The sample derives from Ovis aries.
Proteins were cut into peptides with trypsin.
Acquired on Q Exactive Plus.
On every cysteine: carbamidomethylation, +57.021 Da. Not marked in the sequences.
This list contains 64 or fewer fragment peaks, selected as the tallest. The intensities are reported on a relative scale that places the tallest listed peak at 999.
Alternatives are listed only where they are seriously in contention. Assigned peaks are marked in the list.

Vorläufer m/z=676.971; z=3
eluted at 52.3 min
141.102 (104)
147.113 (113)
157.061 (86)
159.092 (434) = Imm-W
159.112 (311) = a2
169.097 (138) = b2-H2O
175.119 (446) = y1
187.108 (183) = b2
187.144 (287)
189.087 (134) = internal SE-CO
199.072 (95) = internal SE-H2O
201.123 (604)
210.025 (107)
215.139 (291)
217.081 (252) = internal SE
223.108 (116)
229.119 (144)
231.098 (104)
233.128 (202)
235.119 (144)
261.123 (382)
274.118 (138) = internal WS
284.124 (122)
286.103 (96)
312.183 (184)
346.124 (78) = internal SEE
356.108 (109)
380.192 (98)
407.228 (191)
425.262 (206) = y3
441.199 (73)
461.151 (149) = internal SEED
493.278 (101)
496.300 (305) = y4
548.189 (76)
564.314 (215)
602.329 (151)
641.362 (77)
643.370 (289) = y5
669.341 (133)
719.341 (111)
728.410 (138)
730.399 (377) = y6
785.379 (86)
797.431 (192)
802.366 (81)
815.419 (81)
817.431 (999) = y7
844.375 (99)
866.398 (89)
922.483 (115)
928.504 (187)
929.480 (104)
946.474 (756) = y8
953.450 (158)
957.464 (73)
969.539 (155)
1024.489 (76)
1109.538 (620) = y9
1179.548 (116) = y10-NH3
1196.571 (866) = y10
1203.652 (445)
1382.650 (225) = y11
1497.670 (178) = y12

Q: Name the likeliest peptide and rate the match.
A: VSSEEDWSYESSFALHR
Certainty: 99%